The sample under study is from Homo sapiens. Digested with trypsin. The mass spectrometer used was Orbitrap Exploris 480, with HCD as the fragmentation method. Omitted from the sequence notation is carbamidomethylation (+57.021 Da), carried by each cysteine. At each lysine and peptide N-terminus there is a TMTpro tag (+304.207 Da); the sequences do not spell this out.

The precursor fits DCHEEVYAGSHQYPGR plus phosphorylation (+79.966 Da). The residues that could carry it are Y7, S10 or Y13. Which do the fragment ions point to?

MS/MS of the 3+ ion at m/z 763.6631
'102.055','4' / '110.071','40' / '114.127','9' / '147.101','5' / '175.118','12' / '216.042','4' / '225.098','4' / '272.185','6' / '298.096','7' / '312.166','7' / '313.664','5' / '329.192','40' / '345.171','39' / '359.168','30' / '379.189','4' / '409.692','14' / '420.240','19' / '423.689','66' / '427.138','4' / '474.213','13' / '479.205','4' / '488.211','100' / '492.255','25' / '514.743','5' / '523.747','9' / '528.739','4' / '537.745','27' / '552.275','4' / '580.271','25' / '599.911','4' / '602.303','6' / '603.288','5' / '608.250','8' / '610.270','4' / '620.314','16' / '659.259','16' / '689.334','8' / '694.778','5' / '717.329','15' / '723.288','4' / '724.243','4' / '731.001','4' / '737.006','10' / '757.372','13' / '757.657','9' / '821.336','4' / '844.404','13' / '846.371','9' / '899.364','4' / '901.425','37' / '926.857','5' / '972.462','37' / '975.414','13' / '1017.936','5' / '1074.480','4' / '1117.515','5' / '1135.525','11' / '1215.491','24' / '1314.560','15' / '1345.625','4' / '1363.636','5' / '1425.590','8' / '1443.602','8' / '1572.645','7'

The peptide is DCHEEVY(ph)AGSHQYPGR; the site is Y7. Y7 accounts for b7^2 at 659.259, y8 at 901.425 and y9 at 972.462, which S10 cannot do. y4 at 492.255, y8 at 901.425 and y9 at 972.462 can be matched with the modification on Y7, but not with it on Y13.

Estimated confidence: 99%
Peak annotations: y1 = 175.118, y3 = 329.192, y4 = 492.255, y5 = 620.314, y6 = 757.372, y6^2 = 379.189, y7 = 844.404, y8 = 901.425, y9 = 972.462, y10 = 1215.491, y10^2 = 608.250, y11 = 1314.560, y12 = 1443.602, y13 = 1572.645, b1 = 420.240, b2 = 580.271, b3 = 717.329, b3^2 = 359.168, b4 = 846.371, b4^2 = 423.689, b5 = 975.414, b5^2 = 488.211, b6 = 1074.480, b6^2 = 537.745, b7^2 = 659.259, b8^2 = 694.778, b9^2 = 723.288, b12^2 = 899.364, y3-17 = 312.166, y5-17 = 603.288, y12-18 = 1425.590, y15-17^2 = 926.857, b5-18^2 = 479.205, b6-18^2 = 528.739, a2 = 552.275, a3 = 689.334, precursor-98^3 = 731.001, precursor-18^3 = 757.657, internal SH = 225.098, internal CH = 298.096, internal CHE = 427.138, imm E = 102.055, imm H = 110.071, imm Y(ph) = 216.042